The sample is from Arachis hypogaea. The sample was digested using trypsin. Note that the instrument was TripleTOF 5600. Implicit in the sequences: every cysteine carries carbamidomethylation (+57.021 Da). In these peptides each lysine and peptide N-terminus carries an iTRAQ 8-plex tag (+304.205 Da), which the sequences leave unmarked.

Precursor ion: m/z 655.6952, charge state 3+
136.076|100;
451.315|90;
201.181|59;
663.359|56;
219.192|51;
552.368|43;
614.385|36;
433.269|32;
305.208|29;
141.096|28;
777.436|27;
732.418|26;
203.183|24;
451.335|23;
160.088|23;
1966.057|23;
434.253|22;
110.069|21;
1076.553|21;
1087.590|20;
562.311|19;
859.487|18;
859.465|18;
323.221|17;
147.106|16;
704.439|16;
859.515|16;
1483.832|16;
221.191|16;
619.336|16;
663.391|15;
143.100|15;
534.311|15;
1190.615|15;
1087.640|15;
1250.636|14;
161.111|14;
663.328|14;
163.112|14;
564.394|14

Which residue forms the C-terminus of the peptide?
That is lysine (K).

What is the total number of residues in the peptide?
Number of residues: 11.

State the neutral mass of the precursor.
Subtract 1.00728 from the m/z and multiply the result by 3: 1964.064 Da.

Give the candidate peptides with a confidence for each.
QTEPVIDYYTK
Confidence in the match: 99%

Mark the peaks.
136.076: Imm-Y
451.315: y1
663.359: b3
552.368: y2
433.269: b1
1087.590: b7
859.487: b5
534.311: b2
1250.636: b8

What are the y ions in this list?
y1 and y2.

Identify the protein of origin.
adenylate kinase (Ahy_A01g002415, A0A445ER63), residues 211 to 221.

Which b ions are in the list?
b1, b2, b3, b5, b7 and b8.

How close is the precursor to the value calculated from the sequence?
The calculated value is m/z 655.6978, and the resulting error is -4.0 ppm.